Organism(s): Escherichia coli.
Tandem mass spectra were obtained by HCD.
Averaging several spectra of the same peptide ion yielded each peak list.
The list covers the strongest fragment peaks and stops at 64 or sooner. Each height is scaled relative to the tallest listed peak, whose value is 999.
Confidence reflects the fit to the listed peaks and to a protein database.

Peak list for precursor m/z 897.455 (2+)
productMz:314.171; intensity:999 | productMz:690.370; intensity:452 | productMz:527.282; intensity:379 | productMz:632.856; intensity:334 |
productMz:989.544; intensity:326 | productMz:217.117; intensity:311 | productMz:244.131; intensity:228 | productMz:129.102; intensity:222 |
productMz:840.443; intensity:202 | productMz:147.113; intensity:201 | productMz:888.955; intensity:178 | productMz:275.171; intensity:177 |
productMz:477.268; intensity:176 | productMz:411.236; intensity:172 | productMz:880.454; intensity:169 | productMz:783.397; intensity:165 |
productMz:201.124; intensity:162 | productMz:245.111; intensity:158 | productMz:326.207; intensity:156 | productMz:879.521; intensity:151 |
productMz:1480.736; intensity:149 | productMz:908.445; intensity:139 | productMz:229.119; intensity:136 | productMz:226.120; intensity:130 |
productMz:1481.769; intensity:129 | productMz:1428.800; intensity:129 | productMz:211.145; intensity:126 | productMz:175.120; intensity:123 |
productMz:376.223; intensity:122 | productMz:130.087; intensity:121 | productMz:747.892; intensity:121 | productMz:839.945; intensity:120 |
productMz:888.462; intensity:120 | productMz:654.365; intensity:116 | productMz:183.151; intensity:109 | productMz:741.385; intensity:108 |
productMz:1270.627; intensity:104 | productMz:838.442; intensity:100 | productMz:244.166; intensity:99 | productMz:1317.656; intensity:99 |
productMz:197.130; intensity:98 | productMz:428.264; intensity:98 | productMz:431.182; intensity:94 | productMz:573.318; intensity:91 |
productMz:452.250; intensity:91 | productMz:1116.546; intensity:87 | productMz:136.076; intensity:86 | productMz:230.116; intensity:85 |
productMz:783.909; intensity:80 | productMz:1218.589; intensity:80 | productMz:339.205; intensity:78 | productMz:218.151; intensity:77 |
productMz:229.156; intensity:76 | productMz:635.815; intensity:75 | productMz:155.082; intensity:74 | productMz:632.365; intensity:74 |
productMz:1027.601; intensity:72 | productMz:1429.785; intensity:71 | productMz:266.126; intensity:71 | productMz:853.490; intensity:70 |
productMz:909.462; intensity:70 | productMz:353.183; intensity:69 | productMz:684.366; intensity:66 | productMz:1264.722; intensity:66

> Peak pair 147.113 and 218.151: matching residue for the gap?
The separation is 71.038, consistent with alanine (A) at residue mass 71.037.

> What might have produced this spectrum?
DLAN[Deamidated]DGYRAIQVTTGAK - 99%

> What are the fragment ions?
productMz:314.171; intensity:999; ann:unknown | productMz:690.370; intensity:452; ann:y13^2 | productMz:527.282; intensity:379; ann:unknown | productMz:632.856; intensity:334; ann:y12^2 |
productMz:989.544; intensity:326; ann:unknown | productMz:217.117; intensity:311; ann:unknown | productMz:244.131; intensity:228; ann:unknown | productMz:129.102; intensity:222; ann:y1-H2O |
productMz:840.443; intensity:202; ann:y16^2 iso1 | productMz:147.113; intensity:201; ann:y1 | productMz:888.955; intensity:178; ann:parent-NH3^2 | productMz:275.171; intensity:177; ann:y3 |
productMz:477.268; intensity:176; ann:y5 | productMz:411.236; intensity:172; ann:unknown | productMz:880.454; intensity:169; ann:unknown | productMz:783.397; intensity:165; ann:y15^2 |
productMz:201.124; intensity:162; ann:a2 | productMz:245.111; intensity:158; ann:unknown | productMz:326.207; intensity:156; ann:unknown | productMz:879.521; intensity:151; ann:unknown |
productMz:1480.736; intensity:149; ann:unknown | productMz:908.445; intensity:139; ann:unknown | productMz:229.119; intensity:136; ann:b2 | productMz:226.120; intensity:130; ann:unknown |
productMz:1481.769; intensity:129; ann:unknown | productMz:1428.800; intensity:129; ann:unknown | productMz:211.145; intensity:126; ann:unknown | productMz:175.120; intensity:123; ann:unknown |
productMz:376.223; intensity:122; ann:y4 | productMz:130.087; intensity:121; ann:y1-NH3 | productMz:747.892; intensity:121; ann:y14^2 | productMz:839.945; intensity:120; ann:y16^2 |
productMz:888.462; intensity:120; ann:parent-H2O^2 | productMz:654.365; intensity:116; ann:unknown | productMz:183.151; intensity:109; ann:unknown | productMz:741.385; intensity:108; ann:unknown |
productMz:1270.627; intensity:104; ann:unknown | productMz:838.442; intensity:100; ann:unknown | productMz:244.166; intensity:99; ann:unknown | productMz:1317.656; intensity:99; ann:b12 |
productMz:197.130; intensity:98; ann:unknown | productMz:428.264; intensity:98; ann:unknown | productMz:431.182; intensity:94; ann:unknown | productMz:573.318; intensity:91; ann:unknown |
productMz:452.250; intensity:91; ann:unknown | productMz:1116.546; intensity:87; ann:unknown | productMz:136.076; intensity:86; ann:Imm-Y | productMz:230.116; intensity:85; ann:int TGA |
productMz:783.909; intensity:80; ann:y15^2 iso1 | productMz:1218.589; intensity:80; ann:b11 | productMz:339.205; intensity:78; ann:unknown | productMz:218.151; intensity:77; ann:y2 |
productMz:229.156; intensity:76; ann:unknown | productMz:635.815; intensity:75; ann:unknown | productMz:155.082; intensity:74; ann:unknown | productMz:632.365; intensity:74; ann:unknown |
productMz:1027.601; intensity:72; ann:y10-NH3 | productMz:1429.785; intensity:71; ann:unknown | productMz:266.126; intensity:71; ann:unknown | productMz:853.490; intensity:70; ann:unknown |
productMz:909.462; intensity:70; ann:unknown | productMz:353.183; intensity:69; ann:unknown | productMz:684.366; intensity:66; ann:unknown | productMz:1264.722; intensity:66; ann:y12

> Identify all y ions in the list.
y1, y2, y3, y4, y5, y12, y13, y14, y15 and y16.